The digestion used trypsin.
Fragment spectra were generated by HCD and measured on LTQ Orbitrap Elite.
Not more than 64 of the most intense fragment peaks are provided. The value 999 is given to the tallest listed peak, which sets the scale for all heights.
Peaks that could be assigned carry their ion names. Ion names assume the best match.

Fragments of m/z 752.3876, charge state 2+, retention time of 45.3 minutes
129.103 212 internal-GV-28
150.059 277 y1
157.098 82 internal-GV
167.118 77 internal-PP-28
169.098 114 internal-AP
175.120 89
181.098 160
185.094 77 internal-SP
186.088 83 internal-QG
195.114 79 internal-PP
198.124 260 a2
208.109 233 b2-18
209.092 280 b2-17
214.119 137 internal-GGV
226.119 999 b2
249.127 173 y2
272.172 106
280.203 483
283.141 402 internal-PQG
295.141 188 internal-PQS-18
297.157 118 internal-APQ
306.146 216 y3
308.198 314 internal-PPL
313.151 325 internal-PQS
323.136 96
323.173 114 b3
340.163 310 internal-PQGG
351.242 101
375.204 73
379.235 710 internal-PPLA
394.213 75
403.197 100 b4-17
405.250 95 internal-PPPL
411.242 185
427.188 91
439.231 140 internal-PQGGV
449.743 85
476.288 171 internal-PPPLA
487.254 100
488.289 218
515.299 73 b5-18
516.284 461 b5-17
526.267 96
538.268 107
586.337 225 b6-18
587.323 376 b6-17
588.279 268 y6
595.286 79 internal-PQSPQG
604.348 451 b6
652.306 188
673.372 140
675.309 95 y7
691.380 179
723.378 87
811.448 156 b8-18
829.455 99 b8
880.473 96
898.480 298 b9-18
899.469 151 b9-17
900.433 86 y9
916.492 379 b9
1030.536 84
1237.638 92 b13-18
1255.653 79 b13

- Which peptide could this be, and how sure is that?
  QPPPLAPQSPQGGVM - high

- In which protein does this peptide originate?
  Transcriptional coactivator YAP1 (YAP1, P46937), residues 281 to 295.

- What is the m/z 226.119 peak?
  At m/z 226.119 the ion is b2, which denotes the first 2 residues (QP), charge 1+.